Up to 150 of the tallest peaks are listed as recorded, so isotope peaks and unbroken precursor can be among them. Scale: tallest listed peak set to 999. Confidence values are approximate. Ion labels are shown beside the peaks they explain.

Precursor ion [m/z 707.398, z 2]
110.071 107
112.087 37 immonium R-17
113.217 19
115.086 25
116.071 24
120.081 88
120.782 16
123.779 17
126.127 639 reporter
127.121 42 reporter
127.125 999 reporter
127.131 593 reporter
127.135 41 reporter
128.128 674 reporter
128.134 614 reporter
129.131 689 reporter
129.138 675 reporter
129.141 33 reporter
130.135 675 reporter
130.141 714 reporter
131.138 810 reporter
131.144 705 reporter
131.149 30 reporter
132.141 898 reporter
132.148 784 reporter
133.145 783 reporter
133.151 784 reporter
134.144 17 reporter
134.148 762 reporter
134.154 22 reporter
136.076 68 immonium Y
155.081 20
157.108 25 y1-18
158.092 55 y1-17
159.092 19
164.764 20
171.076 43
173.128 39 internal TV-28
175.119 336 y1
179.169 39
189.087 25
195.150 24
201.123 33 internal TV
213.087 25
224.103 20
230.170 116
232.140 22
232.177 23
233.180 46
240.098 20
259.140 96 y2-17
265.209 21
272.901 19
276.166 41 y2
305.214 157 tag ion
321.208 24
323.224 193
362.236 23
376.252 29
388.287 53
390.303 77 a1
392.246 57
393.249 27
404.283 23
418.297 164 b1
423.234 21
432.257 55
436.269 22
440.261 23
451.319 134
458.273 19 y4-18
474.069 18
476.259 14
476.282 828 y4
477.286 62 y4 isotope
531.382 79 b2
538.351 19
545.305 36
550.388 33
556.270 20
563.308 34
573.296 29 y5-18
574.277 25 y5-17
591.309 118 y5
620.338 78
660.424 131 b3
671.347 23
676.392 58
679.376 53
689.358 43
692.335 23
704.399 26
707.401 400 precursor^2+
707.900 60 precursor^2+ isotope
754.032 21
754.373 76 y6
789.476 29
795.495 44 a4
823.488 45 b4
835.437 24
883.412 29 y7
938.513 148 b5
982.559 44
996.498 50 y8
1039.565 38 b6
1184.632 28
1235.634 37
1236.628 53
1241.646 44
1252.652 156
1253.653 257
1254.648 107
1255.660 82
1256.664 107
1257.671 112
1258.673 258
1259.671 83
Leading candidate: (+304.21)-LLEYDTVTR [99%]
Mods: a TMTpro tag on the N-terminus
Elemental formula: C57[13C]7H105N13[15N]2O20
Calculated monoisotopic mass: 1412.7836 Da
Backbone bonds with an ion: 8 of 8
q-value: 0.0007
Source protein: Adipocyte plasma membrane-associated protein (APMAP, Q9HDC9)
Species: Homo sapiens
Precursor neutral mass: 1412.781 Da
Order not fixed by the main ion series: none

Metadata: The biological material was derived from Homo sapiens. The protease here was trypsin. Tandem mass spectra were obtained on Orbitrap Exploris 480 by means of HCD fragmentation.